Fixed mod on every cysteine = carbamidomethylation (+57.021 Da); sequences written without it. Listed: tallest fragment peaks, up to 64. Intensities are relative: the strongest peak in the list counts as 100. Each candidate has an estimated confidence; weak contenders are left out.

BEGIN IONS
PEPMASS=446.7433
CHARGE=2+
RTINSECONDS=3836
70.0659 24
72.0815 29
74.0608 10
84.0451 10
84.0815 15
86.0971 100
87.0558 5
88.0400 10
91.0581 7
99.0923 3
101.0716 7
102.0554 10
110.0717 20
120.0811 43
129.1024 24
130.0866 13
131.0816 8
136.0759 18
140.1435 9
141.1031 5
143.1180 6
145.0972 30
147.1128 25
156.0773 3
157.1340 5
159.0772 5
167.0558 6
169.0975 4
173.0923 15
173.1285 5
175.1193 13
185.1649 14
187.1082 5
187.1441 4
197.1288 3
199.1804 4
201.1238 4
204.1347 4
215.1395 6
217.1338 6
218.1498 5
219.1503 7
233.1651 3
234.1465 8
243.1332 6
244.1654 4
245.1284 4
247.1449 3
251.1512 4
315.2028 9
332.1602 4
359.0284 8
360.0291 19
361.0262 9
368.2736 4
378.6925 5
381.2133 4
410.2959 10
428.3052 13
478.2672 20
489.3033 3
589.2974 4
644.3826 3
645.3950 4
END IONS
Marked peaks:
  147.1128 y1 +K
  234.1465 y2 +S
  381.2133 y3 +F
  478.2672 y4 +P
  173.0923 b2 +TA
  129.1024 y1-H2O
  130.0866 y1-NH3
  589.2974 y5-H2O
  74.0608 a1
  145.0972 a2
  215.1395 internal-LE-CO
  217.1338 internal-PF-CO
  243.1332 internal-LE
  245.1284 internal-PF
  332.1602 internal-PFS
  70.0659 immonium P
  84.0451 immonium E-H2O
  84.0815 immonium K-NH3
  86.0971 immonium L/I
  102.0554 immonium E
  120.0811 immonium F
Interpretation: TALEPFSK
How sure: 99%
Close rivals: none close
Bonds covered: 5 of 7
From protein: SSD domain-containing protein (ptr-14, Q21883)
Taxon: Caenorhabditis elegans
Order not fixed by the main ion series: T1-A2, L3-E4

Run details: The study's record names Caenorhabditis elegans and Homo sapiens. Protease: trypsin. The mass spectrometer used was Q Exactive HF, with HCD as the fragmentation method.